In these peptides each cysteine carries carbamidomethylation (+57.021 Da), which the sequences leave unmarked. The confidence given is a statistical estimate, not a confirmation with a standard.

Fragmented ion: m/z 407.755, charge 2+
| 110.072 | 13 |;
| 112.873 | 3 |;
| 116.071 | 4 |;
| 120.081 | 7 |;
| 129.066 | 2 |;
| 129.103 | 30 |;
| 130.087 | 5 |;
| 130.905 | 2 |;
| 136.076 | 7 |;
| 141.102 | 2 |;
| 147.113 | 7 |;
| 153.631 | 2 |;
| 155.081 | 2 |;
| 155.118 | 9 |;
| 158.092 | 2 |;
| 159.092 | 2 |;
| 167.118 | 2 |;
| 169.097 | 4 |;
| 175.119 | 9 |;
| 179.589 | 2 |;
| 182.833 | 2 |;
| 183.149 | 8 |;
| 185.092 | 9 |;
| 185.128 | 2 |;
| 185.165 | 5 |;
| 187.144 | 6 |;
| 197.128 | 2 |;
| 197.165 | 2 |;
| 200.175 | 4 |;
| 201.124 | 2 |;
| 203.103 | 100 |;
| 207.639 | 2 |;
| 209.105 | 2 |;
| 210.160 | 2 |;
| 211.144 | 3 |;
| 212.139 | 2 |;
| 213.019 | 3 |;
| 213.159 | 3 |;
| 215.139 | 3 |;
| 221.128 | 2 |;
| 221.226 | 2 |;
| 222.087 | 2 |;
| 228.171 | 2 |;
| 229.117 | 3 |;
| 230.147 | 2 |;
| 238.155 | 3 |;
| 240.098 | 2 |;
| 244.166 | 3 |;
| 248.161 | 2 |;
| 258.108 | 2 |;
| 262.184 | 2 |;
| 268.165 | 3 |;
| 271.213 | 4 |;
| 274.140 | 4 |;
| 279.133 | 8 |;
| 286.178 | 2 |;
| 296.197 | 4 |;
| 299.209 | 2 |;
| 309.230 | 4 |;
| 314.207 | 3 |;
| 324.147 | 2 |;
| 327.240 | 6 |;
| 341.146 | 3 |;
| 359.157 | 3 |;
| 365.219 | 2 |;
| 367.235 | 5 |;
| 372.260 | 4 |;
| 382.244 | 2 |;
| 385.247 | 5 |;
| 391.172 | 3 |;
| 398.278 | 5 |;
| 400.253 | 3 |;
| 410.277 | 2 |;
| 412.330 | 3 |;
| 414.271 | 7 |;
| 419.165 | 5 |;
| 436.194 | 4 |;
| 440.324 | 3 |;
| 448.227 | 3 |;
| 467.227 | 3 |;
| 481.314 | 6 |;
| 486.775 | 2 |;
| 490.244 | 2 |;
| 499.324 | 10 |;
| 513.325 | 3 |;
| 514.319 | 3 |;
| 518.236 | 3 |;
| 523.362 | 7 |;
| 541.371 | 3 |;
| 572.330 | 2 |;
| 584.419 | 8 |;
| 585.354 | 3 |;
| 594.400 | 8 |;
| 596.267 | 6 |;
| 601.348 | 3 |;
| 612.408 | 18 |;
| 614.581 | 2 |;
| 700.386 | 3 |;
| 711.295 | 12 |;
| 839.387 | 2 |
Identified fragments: 203.103 [y2], 274.140 [y3], 228.171 [b2], 327.240 [b3], 440.324 [b4], 541.371 [b5], 612.408 [b6], 185.092 [y2-H2O], 210.160 [b2-H2O], 211.144 [b2-NH3], 309.230 [b3-H2O], 523.362 [b5-H2O], 262.184 [b5-H2O++], 594.400 [b6-H2O], 200.175 [a2], 412.330 [a4], 268.165 [int. ITA-H2O], 286.178 [int. ITA], 296.197 [int. VIT-H2O], 314.207 [int. VIT], 385.247 [int. VITA]
Assignment: KVVITAPS 95%
Formula: C37H67N9O11
Calculated monoisotopic mass: 813.4960 Da
Explained intensity: 37%
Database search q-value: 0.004
Precursor neutral mass: 813.495 Da
Order taken from the database: K1-V2, P7-S8

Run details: The sample was obtained from Saccharomyces cerevisiae. Yeast grown in YPD to OD600 1.0; bead-beater lysis; anti-FLAG or IgG bead pull-down of tagged bait; on-bead reduction, alkylation, trypsin digestion; C18 desalting; nanoLC (PepMap C18, 70 min gradient) on Q Exactive HF, DDA; Proteome Discoverer search with phosphosites. Digested with trypsin. Mass spectrometer: Q Exactive HF. Fragmentation method: HCD.